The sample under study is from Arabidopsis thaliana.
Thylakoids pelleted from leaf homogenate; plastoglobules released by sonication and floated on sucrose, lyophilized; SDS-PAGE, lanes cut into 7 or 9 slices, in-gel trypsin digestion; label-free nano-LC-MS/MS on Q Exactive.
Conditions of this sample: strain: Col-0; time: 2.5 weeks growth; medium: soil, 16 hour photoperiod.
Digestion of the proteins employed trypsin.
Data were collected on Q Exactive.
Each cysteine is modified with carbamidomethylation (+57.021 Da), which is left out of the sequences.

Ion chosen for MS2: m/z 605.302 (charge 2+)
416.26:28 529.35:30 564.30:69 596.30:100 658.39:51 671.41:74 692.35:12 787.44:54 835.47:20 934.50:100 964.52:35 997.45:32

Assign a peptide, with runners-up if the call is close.
QM[Oxidation]FEEILQR 99%

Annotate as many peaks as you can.
416.26  y3
529.35  y4
658.39  y5
787.44  y6
934.50  y7
596.30  p-H2O^2

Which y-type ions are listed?
y3, y4, y5, y6 and y7.

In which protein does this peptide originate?
protein SLOW GREEN 1, chloroplastic (SG1, Q9LS48), residues 173 to 181; the same sequence is also encoded elsewhere (other genes: 1).

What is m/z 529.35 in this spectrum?
The m/z 529.35 peak is y4, meaning the last 4 residues (ILQR), charge 1+.

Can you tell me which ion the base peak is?
That's y7 at m/z 934.50, in other words the last 7 residues (FEEILQR), charge 1+.